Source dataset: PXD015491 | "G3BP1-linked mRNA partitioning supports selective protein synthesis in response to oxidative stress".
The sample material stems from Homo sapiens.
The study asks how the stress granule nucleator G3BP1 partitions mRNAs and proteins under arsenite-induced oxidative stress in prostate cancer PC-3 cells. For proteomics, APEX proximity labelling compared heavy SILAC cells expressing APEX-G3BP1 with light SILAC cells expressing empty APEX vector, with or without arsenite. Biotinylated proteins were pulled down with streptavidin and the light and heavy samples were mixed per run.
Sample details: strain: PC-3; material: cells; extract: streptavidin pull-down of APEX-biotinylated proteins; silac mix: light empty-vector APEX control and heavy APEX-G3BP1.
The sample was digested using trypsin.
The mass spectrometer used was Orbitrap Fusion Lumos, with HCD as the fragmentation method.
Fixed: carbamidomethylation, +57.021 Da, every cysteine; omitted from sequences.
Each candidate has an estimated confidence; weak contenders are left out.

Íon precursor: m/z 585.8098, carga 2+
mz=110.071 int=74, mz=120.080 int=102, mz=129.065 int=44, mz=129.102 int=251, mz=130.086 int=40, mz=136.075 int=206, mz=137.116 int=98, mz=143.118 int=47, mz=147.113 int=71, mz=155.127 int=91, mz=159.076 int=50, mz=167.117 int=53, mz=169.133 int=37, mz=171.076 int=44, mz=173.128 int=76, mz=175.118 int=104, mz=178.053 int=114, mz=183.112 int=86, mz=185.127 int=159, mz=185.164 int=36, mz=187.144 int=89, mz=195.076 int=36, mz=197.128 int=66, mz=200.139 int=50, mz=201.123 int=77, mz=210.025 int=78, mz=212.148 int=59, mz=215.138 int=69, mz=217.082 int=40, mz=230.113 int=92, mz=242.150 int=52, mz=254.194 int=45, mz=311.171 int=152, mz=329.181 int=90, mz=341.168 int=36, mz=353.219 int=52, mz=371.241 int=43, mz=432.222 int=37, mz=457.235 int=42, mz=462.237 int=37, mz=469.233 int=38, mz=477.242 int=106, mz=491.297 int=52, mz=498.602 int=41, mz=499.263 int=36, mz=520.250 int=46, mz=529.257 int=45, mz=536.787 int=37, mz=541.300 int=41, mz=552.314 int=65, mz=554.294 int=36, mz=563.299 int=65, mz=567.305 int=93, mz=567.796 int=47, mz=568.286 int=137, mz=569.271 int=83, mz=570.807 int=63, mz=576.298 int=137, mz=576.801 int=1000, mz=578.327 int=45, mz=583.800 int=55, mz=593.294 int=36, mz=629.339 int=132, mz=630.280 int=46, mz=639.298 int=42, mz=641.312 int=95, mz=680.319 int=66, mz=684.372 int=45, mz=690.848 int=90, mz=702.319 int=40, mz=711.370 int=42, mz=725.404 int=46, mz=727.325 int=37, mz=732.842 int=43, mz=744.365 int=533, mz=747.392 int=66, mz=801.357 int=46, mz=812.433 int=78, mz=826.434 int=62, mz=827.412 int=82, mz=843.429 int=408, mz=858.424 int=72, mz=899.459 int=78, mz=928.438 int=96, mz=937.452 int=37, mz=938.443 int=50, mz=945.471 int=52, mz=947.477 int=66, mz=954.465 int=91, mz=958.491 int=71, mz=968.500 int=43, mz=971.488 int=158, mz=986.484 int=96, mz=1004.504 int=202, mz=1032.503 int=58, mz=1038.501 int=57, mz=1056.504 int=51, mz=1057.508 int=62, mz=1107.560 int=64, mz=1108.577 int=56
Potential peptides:
1. R[+10.0083]GGPISFSSSR[+10.0083] [probable]
Molecular formula: C36[13C]12H79N9[15N]8O16; Theoretical neutral mass: 1169.6056 Da; Mass error: -0.5 ppm; Explained intensity: 25%; Backbone bonds with an ion: 8 of 10; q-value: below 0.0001; Organism: Homo sapiens; Observed mass: 1169.605 Da; Residues the ladder does not order: G3-I5
Fragment assignments:
185.127 y1
593.294 y5
680.319 y6
947.477 y9
1004.504 y10
491.297 b5
578.327 b6
725.404 b7
812.433 b8
899.459 b9
986.484 b10
167.117 y1-H2O
968.500 b10-H2O
958.491 a10
576.801 parent-H2O++
120.080 immonium F